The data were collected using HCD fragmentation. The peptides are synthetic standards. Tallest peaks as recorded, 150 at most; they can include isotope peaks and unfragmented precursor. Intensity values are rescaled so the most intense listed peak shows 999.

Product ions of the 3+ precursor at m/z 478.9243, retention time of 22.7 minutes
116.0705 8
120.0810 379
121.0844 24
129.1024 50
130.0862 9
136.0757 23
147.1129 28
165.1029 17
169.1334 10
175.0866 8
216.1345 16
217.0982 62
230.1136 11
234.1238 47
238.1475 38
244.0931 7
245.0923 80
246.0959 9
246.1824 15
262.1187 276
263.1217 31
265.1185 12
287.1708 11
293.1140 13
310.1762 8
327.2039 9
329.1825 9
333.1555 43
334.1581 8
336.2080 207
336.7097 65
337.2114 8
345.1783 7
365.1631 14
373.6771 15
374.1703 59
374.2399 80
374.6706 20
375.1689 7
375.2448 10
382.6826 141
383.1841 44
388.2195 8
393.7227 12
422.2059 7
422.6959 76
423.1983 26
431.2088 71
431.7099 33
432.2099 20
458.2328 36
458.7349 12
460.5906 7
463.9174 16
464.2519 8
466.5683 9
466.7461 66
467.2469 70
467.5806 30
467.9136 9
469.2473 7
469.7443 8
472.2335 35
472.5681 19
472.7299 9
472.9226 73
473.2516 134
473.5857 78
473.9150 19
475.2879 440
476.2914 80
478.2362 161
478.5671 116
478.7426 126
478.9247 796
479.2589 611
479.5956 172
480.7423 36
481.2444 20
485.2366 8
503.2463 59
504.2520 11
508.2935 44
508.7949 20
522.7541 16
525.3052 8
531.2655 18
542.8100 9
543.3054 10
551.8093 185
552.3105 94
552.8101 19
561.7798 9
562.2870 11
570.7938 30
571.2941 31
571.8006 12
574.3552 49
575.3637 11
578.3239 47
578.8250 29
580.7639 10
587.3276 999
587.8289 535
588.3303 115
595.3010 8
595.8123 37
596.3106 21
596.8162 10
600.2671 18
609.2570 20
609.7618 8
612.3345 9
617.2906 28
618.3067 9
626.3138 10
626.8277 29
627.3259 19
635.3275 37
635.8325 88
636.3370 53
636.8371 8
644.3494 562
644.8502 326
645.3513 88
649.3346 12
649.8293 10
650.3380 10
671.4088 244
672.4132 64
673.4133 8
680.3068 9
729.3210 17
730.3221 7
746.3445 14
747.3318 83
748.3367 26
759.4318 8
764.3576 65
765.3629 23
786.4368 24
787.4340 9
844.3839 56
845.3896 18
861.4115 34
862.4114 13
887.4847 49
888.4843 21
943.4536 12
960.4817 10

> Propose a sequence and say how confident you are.
FNASKTDPVTGAVK
Confidence: confident

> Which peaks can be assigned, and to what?
120.0810 Imm-F, 121.0844 Imm-F 13C, 129.1024 y1-H2O, 130.0862 y1-NH3, 147.1129 y1, 216.1345 int(SK), 230.1136 int(TGA), 234.1238 a2, 238.1475 y5++, 245.0923 b2-NH3, 246.0959 b2-NH3 13C, 246.1824 y2, 262.1187 b2, 263.1217 b2 13C, 287.1708 int(ASK), 327.2039 y7-H2O++, 329.1825 int(VTGA), 333.1555 b3, 334.1581 b3 13C, 336.2080 y7++, 336.7097 y7++ 13C, 337.2114 y7++ 13C2, 345.1783 int(KTD), 373.6771 b7-H2O++, 374.1703 b7-NH3++, 374.2399 y4, 374.6706 b7-NH3++ 13C, 375.1689 b7-NH3++ 13C2, 375.2448 y4 13C, 382.6826 b7++, 383.1841 b7++ 13C, 388.2195 int(ASKT), 393.7227 y8++, 422.2059 b8-H2O++, 422.6959 b8-NH3++, 423.1983 b8-NH3++ 13C, 431.2088 b8++, 431.7099 b8++ 13C, 432.2099 int(SKTD), 472.2335 b9-NH3++, 472.9226 p-H2O+++, 473.2516 p-NH3+++, 473.5857 p-NH3+++ 13C, 475.2879 y5, 476.2914 y5 13C, 478.9247 p+++, 479.2589 p+++ 13C, 479.5956 p+++ 13C2, 480.7423 b9++, 481.2444 b9++ 13C, 508.2935 y10++, 508.7949 y10++ 13C, 522.7541 b10-NH3++, 525.3052 int(PVTGAV), 531.2655 b10++, 551.8093 y11++, 552.3105 y11++ 13C, 552.8101 y11++ 13C2, 574.3552 y6, 575.3637 y6 13C, 578.3239 y12-H2O++, 578.8250 y12-H2O++ 13C, 587.3276 y12++, 587.8289 y12++ 13C, 588.3303 y12++ 13C2, 595.3010 b12++, 644.3494 y13++, 644.8502 y13++ 13C, 645.3513 y13++ 13C2, 649.3346 b6, 650.3380 b6 13C, 671.4088 y7, 672.4132 y7 13C, 673.4133 y7 13C2, 746.3445 b7-H2O, 747.3318 b7-NH3, 748.3367 b7-NH3 13C, 764.3576 b7, 765.3629 b7 13C, 786.4368 y8, 787.4340 y8 13C, 844.3839 b8-NH3, 845.3896 b8-NH3 13C, 861.4115 b8, 862.4114 b8 13C, 887.4847 y9, 888.4843 y9 13C, 943.4536 b9-NH3, 960.4817 b9